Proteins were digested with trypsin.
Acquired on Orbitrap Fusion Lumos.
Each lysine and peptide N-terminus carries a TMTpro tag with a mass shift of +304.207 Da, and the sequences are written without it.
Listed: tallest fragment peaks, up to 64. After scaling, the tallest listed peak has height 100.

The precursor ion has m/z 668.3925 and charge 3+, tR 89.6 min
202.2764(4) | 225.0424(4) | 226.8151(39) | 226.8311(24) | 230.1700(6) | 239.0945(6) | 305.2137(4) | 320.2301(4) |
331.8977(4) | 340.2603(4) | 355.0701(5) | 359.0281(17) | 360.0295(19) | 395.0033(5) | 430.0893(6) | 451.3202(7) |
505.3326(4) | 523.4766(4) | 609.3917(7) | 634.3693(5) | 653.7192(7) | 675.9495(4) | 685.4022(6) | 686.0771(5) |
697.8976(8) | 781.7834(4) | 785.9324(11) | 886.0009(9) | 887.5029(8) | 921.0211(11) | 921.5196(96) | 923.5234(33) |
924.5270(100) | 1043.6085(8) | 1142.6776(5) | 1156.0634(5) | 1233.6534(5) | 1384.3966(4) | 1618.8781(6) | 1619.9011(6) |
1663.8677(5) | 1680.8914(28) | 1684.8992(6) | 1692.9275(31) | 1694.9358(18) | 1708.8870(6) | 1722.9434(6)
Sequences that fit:
1) TVENIVGLIEGTK and a sodium ion in place of a proton (+21.982 Da), position not fixed by the fragments	0.40
Fragment matches:
y(7): 1043.6085
y(1): 451.3202
y(3): 609.3917
y(10) 2+: 685.4022
y(8): 1142.6776
b(3): 634.3693
b(2): 505.3326
whole tag: 305.2137